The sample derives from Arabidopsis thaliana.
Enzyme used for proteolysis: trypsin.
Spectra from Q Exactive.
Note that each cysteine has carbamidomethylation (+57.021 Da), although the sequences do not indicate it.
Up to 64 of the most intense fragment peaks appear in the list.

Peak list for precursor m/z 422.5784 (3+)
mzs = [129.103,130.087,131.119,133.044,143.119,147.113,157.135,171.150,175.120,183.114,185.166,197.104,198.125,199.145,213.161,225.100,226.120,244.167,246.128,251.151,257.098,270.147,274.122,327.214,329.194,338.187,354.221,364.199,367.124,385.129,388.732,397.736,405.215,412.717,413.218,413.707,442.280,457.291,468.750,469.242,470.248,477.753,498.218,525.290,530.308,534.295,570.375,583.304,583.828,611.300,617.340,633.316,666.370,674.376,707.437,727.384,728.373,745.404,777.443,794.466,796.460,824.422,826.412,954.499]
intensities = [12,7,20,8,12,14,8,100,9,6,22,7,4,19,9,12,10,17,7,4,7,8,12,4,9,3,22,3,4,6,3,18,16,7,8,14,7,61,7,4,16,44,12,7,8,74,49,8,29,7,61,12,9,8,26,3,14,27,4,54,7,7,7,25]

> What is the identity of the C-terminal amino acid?
K = lysine.

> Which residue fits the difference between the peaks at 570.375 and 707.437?
The peaks are 137.062 apart, matching histidine (H) with residue mass 137.059.

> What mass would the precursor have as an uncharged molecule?
1264.713 Da = 3 × (m/z − 1.00728).

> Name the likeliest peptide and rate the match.
VVLCSHLGRPK
Confidence in the match: 99%

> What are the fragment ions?
129.10 y(1)-H2O
130.09 y(1)-NH3
133.04 imm C(cam)
147.11 y(1)
171.15 a(2)
185.17 int VL-CO
197.10 int SH-CO
199.15 b(2)
213.16 int VL
225.10 int SH
244.17 y(2)
246.13 int LC-CO
251.15 int HL
274.12 int LC
327.21 int LGR
354.22 y(6)^2
385.13 int CSH
388.73 y(7)-H2O^2
397.74 y(7)^2
457.29 y(4)
468.75 y(8)-H2O^2
469.24 y(8)-NH3^2
477.75 y(8)^2
498.22 int LCSH
525.29 y(9)-H2O^2
534.30 y(9)^2
570.38 y(5)
583.83 y(10)^2
707.44 y(6)
777.44 y(7)-NH3
794.47 y(7)
954.50 y(8)

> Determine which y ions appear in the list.
y1, y2, y4, y5, y6, y7, y8, y9 and y10.

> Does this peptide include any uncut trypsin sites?
The peptide contains none.

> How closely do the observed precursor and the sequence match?
Calculated m/z 422.5764 implies an error of +4.7 ppm.